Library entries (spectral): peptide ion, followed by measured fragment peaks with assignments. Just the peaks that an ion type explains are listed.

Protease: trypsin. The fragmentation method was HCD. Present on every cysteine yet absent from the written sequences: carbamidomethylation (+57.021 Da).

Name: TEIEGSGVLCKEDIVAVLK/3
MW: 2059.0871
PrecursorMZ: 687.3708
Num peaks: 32
159.08 3 internal EG-CO
187.07 3 internal EG
203.10 73 a2+
213.09 8 b2-H2O+
215.14 12 internal EI-CO
231.10 100 b2+
242.19 3 y2-H2O+
243.13 10 internal EI
260.20 23 y2+
289.13 3 internal CK
301.15 3 internal GSGV
326.17 3 b3-H2O+
344.18 11 b3+
359.27 8 y3+
430.30 11 y4+
529.37 6 y5+
587.83 5 y10++
642.45 6 y6+
644.37 8 y11++
722.42 8 y13++
757.48 6 y7+
765.93 8 y14++
766.43 9 y14++ isotope
794.44 55 y15++
849.96 14 y16-H2O++
858.96 55 y16++
886.52 11 y8+
915.51 63 y17++
980.03 4 y18++
1014.62 11 y9+
1174.65 19 y10+
1287.73 19 y11+
Chance of being right: 99%

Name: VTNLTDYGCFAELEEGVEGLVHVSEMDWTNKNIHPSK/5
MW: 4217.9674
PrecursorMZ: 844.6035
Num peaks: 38
157.10 34 y3-H2O++
159.09 22 immonium W
201.12 20 b2+
270.18 90 internal GLV
297.16 19 b3-H2O+
315.17 28 b3+
331.20 88 y3+
348.16 18 internal FAE
372.18 16 internal ELE
400.26 16 a4+
428.25 35 b4+
529.30 21 b5+
612.83 31 y10++
644.32 29 b6+
731.37 19 y19+++
774.38 38 y20+++
807.39 36 b7+
826.41 100 y22+++
869.43 82 y23+++
893.43 19 y15++
912.44 66 y24+++
937.52 15 y8+
950.14 59 y25+++
961.96 59 y16++
993.15 22 y26+++
1007.42 16 b9-NH3+
1011.50 49 y17++
1024.44 55 b9+
1096.55 52 y19++
1097.05 87 y19++ isotope
1152.56 21 y20-NH3++
1161.07 87 y20++
1171.51 22 b10+
1192.55 42 y31+++
1239.11 57 y22++
1303.64 38 y23++
1368.15 16 y24++
1371.59 40 b12+
Chance of being right: 99%

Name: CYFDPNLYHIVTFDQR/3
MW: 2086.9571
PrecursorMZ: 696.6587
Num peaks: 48
175.12 3 y1+
185.16 7 internal IV-CO
212.10 12 internal PN
213.16 2 internal IV
223.16 2 internal HI-CO
251.15 2 internal HI
263.10 2 internal FD
285.17 2 y2-H2O+
286.15 3 y2-NH3+
296.11 100 a2+
301.13 2 internal YH
303.18 60 y2+
324.10 24 b2+
325.19 10 internal PNL
327.13 3 internal DPN
414.21 3 internal LYH
418.20 4 y3+
440.21 4 internal DPNL
471.17 9 b3+
488.25 5 internal PNLY
508.27 5 y8++
565.27 5 y4+
568.19 3 b4-H2O+
586.20 5 b4+
589.80 3 y9++
625.31 9 internal PNLYH
646.34 3 y10++
646.84 3 y10++ isotope
666.32 18 y5+
690.99 2 p-NH3+++
703.36 3 y11++
738.39 8 internal PNLYHI
743.38 4 y12-NH3++
751.89 59 y12++
765.39 37 y6+
800.89 2 y13-NH3++
809.40 11 y13++
874.43 2 y14-NH3++
878.47 31 y7+
882.94 19 y14++
910.37 2 b7+
964.47 3 y15++
964.97 5 y15++ isotope
1015.53 41 y8+
1178.59 25 y9+
1291.68 5 y10+
1405.72 2 y11+
1502.77 2 y12+
Chance of being right: 99%

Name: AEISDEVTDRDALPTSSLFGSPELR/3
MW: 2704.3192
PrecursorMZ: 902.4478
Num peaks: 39
171.11 6 internal PT-CO
173.09 8 a2+
175.12 3 y1+
199.11 8 internal PT
201.09 18 b2+
201.12 4 internal IS
268.13 8 internal PTS-H2O
286.14 3 internal PTS
288.20 9 y2+
314.17 5 b3+
373.17 4 internal PTSS
514.30 13 y4+
601.33 11 y5+
616.28 6 b11++
645.84 17 y12++
651.79 5 b12++
658.35 55 y6+
805.42 86 y7+
873.46 5 y16++
918.50 20 y8+
981.50 9 y18++
1005.53 20 y9+
1031.03 6 y19++
1074.56 3 y10-H2O+
1086.55 6 y20-H2O++
1092.56 74 y10+
1095.55 9 y20++
1153.07 7 y21++
1193.62 13 y11+
1196.58 20 y22++
1231.54 6 b11+
1253.13 6 y23++
1253.63 12 y23++ isotope
1272.66 4 y12-H2O+
1290.67 58 y12+
1302.58 30 b12+
1387.67 19 a13+
1397.65 4 b13-H2O+
1415.66 100 b13+
Chance of being right: 99%